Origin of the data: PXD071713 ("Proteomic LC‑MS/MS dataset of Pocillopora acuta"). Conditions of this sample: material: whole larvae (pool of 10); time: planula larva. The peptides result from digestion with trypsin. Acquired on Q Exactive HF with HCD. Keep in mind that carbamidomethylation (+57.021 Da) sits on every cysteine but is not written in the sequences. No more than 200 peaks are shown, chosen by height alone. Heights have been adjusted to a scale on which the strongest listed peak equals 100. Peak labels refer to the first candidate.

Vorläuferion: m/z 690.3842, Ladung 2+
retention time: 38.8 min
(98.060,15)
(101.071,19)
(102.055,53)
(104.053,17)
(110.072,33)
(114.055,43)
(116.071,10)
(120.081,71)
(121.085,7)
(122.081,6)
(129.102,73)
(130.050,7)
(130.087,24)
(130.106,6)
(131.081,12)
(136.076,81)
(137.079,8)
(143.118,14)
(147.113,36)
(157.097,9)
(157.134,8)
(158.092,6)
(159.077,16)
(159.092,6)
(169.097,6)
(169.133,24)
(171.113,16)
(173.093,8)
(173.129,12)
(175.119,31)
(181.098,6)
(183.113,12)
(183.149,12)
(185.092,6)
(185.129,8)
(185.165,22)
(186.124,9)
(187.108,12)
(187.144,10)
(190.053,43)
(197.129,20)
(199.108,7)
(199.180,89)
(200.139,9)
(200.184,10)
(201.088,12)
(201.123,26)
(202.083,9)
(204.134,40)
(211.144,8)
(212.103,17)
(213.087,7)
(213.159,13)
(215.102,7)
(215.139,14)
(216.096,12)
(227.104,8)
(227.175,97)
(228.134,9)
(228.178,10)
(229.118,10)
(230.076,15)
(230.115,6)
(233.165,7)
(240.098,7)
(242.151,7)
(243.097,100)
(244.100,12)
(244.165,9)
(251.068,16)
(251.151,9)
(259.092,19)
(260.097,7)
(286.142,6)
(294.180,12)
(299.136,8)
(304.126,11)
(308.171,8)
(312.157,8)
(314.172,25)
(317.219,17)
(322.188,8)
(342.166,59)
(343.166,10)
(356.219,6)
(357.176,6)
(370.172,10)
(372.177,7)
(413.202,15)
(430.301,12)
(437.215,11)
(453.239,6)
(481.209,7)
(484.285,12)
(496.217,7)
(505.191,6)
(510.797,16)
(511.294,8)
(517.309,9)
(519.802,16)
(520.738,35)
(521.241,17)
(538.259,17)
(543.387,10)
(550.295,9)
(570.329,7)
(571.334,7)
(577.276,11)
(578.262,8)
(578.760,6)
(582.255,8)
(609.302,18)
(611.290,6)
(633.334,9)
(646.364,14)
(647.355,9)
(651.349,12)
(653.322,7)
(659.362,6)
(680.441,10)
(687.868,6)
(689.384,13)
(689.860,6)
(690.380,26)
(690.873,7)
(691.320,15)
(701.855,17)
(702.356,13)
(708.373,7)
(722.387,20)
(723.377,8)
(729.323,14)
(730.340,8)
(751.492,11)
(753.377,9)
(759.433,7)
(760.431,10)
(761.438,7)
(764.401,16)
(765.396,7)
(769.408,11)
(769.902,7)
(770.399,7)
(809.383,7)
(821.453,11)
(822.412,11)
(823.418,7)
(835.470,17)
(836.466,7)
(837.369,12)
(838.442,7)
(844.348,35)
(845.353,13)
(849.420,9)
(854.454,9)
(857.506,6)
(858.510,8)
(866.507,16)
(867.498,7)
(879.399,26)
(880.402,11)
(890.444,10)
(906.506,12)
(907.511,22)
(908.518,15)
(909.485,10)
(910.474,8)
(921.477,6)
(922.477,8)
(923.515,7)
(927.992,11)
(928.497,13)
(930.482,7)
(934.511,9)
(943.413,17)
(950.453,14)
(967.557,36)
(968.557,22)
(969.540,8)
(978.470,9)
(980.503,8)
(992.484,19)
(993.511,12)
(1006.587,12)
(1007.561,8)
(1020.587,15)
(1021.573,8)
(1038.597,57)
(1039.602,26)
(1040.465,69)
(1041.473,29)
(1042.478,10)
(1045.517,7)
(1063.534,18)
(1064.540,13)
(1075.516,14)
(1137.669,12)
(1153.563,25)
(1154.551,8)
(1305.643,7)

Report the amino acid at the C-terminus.
Lysine, written K.

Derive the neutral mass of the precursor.
Taking the proton mass 1.00728 off the m/z and then multiplying by 2 gives 1378.754 Da.

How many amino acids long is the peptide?
13 amino acid residues.

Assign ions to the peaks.
147.113 (y1); 204.134 (y2); 317.219 (y3); 430.301 (y4); 543.387 (y5); 680.441 (y6); 751.492 (y7); 866.507 (y8); 967.557 (y9); 484.285 (y9^2); 1038.597 (y10); 519.802 (y10^2); 1137.669 (y11); 114.055 (b1); 243.097 (b2); 342.166 (b3); 413.202 (b4); 837.369 (b8); 950.453 (b9); 1063.534 (b10); 129.102 (y1-18); 130.087 (y1-17); 186.124 (y2-18); 187.108 (y2-17); 1020.587 (y10-18); 1021.573 (y10-17); 510.797 (y10-18^2); 1045.517 (b10-18); 215.102 (a2); 314.172 (a3); 809.383 (a8); 690.380 (prec^2); 322.188 (internal-AHL); 437.215 (internal-DAHL); 102.055 (imm. E); 110.072 (imm. H); 130.106 (y1-18 iso1); 244.100 (b2 iso1); 511.294 (y10-18^2 iso1); 968.557 (y9 iso1); 1039.602 (y10 iso1); 1064.540 (b10 iso1)

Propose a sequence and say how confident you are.
#1 [Acetyl]-AEVATDAHLLLGK (prob. 90%)

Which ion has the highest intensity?
The ion b2 gives the peak at m/z 243.097; it corresponds to the first 2 residues (AE), charge 1+.